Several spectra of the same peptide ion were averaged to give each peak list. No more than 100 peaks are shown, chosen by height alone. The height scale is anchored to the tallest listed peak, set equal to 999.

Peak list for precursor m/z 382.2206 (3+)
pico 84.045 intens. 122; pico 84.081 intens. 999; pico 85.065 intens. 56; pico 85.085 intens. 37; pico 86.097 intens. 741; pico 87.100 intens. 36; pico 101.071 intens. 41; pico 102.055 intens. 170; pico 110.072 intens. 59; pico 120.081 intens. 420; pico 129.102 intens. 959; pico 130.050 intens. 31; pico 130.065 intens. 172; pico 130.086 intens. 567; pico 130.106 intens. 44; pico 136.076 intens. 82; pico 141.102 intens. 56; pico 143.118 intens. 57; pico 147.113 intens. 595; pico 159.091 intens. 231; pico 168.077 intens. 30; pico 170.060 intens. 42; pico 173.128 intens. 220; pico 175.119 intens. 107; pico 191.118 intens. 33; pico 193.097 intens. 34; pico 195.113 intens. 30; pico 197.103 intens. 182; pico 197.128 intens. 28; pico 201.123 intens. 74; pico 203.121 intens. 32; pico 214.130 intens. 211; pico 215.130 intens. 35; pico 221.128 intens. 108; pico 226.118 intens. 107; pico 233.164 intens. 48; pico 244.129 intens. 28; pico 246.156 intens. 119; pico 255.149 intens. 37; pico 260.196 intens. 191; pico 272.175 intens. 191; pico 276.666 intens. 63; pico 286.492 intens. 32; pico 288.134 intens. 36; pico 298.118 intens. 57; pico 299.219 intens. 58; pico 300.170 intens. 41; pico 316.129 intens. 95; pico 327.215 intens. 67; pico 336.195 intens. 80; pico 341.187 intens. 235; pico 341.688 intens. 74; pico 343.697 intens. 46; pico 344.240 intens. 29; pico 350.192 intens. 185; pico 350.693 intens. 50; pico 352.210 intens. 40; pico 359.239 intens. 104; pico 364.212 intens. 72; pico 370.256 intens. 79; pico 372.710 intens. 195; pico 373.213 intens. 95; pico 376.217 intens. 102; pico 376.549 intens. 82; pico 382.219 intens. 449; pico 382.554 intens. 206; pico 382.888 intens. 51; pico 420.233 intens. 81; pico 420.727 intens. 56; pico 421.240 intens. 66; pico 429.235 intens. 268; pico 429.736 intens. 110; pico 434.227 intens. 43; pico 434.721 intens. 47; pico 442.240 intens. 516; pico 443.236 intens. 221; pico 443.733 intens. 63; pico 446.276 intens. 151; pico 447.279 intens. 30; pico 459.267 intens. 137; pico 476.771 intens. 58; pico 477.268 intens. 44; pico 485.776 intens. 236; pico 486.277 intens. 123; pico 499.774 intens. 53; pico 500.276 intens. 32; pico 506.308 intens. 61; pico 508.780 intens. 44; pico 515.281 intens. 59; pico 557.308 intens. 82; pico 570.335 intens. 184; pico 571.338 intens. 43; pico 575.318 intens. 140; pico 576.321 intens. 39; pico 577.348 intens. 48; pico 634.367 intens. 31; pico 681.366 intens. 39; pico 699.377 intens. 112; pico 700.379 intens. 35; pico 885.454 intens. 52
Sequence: GRIDKEWIK
Estimated probability: 99%
Modifications: none | Elemental formula: C52H85N15O14 | Monoisotopic mass: 1143.6400 Da | Species: Escherichia coli | Stretches of unproven order: G1-R2
Peak assignments: immonium E-18 = 84.045, immonium K-17 = 84.081, immonium K-17 13C = 85.085, immonium L/I = 86.097, immonium L/I 13C = 87.100, immonium E = 102.055, y1-18 = 129.102, y1-17 = 130.086, y1 = 147.113, immonium W = 159.091, b2-17 = 197.103, b2 = 214.130, y3-17^2 = 215.130, DK internal = 244.129, y2 = 260.196, WI-28 internal = 272.175, b5-18^2 = 276.666, EW-28 internal = 288.134, EW-18 internal = 298.118, a3 = 299.219, WI internal = 300.170, EW internal = 316.129, b3 = 327.215, b6-18^2 = 341.187, b6-18^2 13C = 341.688, y5-17^2 = 343.697, b6^2 = 350.192, b6^2 13C = 350.693, y5^2 = 352.210, prec-18^3 = 376.217, prec-18^3 13C = 376.549, prec^3 = 382.219, prec^3 13C = 382.554, prec^3 13C2 = 382.888, b7-18^2 = 434.227, b7-17^2 = 434.721, b4 = 442.240, b7^2 = 443.236, b7^2 13C = 443.733, y3 = 446.276, y3 13C = 447.279, b8^2 = 499.774, b8^2 13C = 500.276, y4-18 = 557.308, b5 = 570.335, b5 13C = 571.338, y4 = 575.318, y4 13C = 576.321, b6-18 = 681.366, b6 = 699.377, b6 13C = 700.379, b7 = 885.454

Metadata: The biological material was derived from Escherichia coli. Fragmented by HCD.